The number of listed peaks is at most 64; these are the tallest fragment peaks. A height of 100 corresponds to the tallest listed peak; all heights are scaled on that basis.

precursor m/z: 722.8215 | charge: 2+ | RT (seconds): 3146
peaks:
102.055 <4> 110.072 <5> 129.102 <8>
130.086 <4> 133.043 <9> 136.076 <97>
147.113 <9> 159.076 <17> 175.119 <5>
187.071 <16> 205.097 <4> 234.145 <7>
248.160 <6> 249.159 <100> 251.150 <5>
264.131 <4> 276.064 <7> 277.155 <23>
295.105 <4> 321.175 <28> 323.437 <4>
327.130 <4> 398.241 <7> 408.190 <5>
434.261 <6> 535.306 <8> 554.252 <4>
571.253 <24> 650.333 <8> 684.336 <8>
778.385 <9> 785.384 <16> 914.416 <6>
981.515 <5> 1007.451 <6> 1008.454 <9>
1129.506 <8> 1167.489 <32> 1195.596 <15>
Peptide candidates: {"DAETNETIYC[Carbamidomethyl]TK": "90%"}
Molecular formula: C59H93N15O25S; Monoisotopic mass: 1443.6188 Da; Explained intensity: 43%; Bond coverage: 8 of 11; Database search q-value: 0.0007; Precursor neutral mass: 1443.628 Da
Labelled peaks: 102.055 (immonium E), 129.102 (y1-H2O), 130.086 (y1-NH3), 133.043 (immonium C(cam)), 136.076 (immonium Y), 147.113 (y1), 159.076 (a2), 187.071 (b2), 248.160 (y2), 408.190 (y3), 571.253 (y4), 684.336 (y5), 785.384 (y6), 1129.506 (y9)

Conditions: Sample source (organism): Mus musculus. Experimental condition: material: whole brain lysate immunoprecipitate; treatment: control IgG IP; extract: gel plug in-gel tryptic digest. Peptides were generated by digestion with trypsin. Fragmentation by HCD; spectra measured on Q Exactive Plus.